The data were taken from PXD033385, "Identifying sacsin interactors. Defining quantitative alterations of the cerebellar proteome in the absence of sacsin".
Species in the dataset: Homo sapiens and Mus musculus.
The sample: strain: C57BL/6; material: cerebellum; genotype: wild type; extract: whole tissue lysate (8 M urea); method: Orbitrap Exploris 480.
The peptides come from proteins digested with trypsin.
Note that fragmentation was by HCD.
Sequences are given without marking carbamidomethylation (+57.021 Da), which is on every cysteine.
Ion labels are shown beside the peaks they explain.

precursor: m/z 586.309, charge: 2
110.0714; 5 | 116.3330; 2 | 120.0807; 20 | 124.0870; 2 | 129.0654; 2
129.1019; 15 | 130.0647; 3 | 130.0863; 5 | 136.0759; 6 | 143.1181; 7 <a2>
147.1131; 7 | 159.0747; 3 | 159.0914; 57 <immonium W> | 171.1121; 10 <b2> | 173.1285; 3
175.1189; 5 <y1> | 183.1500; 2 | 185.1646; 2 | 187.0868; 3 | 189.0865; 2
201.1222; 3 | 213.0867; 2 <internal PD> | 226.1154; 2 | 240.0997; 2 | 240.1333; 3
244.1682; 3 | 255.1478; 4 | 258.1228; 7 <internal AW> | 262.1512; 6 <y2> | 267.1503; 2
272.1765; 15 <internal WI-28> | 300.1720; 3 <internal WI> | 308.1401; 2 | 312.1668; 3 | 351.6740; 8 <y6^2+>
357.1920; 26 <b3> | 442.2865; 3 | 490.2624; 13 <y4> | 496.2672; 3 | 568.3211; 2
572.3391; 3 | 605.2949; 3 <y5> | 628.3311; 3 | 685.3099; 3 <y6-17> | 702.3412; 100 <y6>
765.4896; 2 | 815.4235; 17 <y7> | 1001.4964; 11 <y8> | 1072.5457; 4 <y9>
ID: VAWIPDVESR [very high]
Modifications: none; Elemental formula: C53H82N14O16; Intensity explained: 71%; Protein's organism: Mus musculus